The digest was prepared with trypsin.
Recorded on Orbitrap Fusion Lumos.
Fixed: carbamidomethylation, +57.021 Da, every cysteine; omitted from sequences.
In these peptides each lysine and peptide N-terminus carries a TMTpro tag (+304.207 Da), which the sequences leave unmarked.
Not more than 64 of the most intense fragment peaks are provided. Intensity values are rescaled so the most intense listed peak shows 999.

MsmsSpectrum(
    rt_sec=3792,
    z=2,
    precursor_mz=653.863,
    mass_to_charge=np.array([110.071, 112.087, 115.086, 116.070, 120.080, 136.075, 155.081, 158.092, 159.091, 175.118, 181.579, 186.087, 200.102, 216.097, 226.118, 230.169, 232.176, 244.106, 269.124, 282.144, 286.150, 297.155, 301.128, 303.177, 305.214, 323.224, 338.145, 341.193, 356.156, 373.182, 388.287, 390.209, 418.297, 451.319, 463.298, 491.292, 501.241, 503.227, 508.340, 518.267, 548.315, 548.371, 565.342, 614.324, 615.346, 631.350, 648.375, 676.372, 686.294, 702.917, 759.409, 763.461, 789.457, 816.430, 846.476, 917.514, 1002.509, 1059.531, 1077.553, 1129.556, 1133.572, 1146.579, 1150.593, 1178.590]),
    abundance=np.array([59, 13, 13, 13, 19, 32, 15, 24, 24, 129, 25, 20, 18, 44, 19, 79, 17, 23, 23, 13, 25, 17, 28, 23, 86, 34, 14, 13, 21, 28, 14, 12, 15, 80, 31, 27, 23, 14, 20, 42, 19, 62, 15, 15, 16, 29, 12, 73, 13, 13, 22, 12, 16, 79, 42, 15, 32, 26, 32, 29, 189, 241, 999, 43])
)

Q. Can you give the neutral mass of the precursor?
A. Take the m/z, subtract 1.00728, multiply what remains by 2, and you get 1305.711 Da.

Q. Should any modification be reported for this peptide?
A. No, nothing to report.

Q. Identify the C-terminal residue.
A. Arginine, i.e. R.

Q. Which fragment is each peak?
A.
  175.118 y1 +R
  303.177 y2 +Q
  390.209 y3 +S
  518.267 y5 +GA
  631.350 y6 +L
  759.409 y7 +Q
  816.430 y8 +G
  491.292 b1 +W
  548.315 b2 +G
  676.372 b3 +Q
  789.457 b4 +L
  846.476 b5 +G
  917.514 b6 +A
  158.092 y1-17
  286.150 y2-17
  373.182 y3-17
  501.241 y5-17
  614.324 y6-17
  463.298 a1
  648.375 a3
  216.097 int(GAS)
  112.087 immonium R-17
  159.091 immonium W
  305.214 tag ion

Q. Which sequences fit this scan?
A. WGQLGASQR, 99%

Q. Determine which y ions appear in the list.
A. y1, y2, y3, y5, y6, y7 and y8.